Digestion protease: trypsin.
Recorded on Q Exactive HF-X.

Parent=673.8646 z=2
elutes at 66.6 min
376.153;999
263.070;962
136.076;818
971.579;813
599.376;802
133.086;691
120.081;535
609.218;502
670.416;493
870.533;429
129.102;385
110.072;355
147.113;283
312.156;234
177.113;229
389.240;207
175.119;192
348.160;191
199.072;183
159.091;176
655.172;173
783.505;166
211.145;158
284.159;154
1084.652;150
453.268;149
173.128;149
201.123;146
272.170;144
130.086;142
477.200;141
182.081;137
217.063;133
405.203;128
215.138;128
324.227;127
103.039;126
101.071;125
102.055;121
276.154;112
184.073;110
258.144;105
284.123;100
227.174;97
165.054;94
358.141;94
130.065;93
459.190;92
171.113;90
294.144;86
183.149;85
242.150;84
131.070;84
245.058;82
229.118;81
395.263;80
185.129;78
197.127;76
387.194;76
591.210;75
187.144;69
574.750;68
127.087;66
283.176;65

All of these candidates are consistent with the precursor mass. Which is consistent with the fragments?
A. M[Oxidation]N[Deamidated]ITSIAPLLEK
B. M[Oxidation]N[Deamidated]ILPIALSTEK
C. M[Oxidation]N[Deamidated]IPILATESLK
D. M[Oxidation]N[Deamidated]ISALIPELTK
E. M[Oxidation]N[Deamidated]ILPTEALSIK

A fits best. Totals of matched b and y ions: 12 for A, 6 for B, 5 for C, 5 for D and 5 for E.

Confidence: 99%
Assignments:
b3+ 376.153
b2+ 263.070
y9+ 971.579
y5+ 599.376
y6+ 670.416
y8+ 870.533
y1-H2O+ 129.102
y1+ 147.113
b3-CH4SO+ 312.156
y3+ 389.240
a3+ 348.160
b2-CH4SO+ 199.072
y7+ 783.505
internal PL 211.145
y10+ 1084.652
internal PLLE 453.268
internal SI-CO 173.128
internal SI 201.123
y1-NH3+ 130.086
b4+ 477.200
internal IT 215.138
internal PLL 324.227
Imm-E 102.055
y2+ 276.154
y2-H2O+ 258.144
internal LL 227.174
b3-H2O+ 358.141
b4-H2O+ 459.190
internal PL-CO 183.149
b2-H2O+ 245.058
internal N[Deamidated]I 229.118
internal IAPL 395.263
internal IA 185.129
internal IT-H2O 197.127
internal IT-CO 187.144